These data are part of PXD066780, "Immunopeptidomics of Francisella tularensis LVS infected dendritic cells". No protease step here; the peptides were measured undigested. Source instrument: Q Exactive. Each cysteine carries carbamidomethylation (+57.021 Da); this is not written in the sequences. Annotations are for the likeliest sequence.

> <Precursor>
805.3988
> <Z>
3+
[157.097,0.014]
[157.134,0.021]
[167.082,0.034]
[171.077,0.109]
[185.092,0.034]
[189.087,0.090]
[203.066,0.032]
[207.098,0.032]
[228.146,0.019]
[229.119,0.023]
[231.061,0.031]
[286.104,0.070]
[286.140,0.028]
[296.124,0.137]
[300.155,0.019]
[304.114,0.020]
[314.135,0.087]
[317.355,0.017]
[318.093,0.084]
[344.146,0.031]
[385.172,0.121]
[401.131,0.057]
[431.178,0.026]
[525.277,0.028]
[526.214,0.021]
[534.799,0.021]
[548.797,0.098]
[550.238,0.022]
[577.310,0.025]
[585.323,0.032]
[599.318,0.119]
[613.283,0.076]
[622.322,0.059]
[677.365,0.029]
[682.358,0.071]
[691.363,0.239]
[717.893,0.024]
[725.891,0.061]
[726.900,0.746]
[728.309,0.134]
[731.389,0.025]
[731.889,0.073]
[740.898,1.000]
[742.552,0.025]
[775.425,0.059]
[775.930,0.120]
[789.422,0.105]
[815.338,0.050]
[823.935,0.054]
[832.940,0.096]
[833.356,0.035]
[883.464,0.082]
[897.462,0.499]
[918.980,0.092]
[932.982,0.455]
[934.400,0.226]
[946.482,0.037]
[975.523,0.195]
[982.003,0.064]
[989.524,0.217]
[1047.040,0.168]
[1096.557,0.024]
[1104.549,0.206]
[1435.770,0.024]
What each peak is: 207.10 y2, 550.24 y5, 934.40 y9, 228.15 b2, 525.28 b5, 548.80 b10 2+, 599.32 b11 2+, 691.36 b13 2+, 740.90 b14 2+, 789.42 b15 2+, 832.94 b16 2+, 897.46 b17 2+, 932.98 b18 2+, 989.52 b19 2+, 1047.04 b20 2+, 1104.55 b21 2+, 189.09 y2-H2O, 304.11 y3-H2O, 682.36 b13-H2O 2+, 731.89 b14-H2O 2+, 823.94 b16-H2O 2+, 157.10 internal PS-CO, 167.08 internal PS-H2O, 185.09 internal PS, 203.07 internal DS, 229.12 internal LD, 231.06 internal DD, 286.14 internal TPS, 296.12 internal PSE-H2O, 300.16 internal ALD, 314.14 internal PSE, 318.09 internal DDS, 344.15 internal LDD, 385.17 internal PSEA, 431.18 internal LDDS, 613.28 internal PSEALD
Proposed peptide: ARAPETRSQVTPSVPSEALDDST
Match confidence: 99%
Formula: C99H164N30O40; Theoretical neutral mass: 2413.1721 Da; Mass error: +1.0 ppm; Explained intensity: 67%; Cleavages seen: 13 of 22; Neutral mass: 2413.175 Da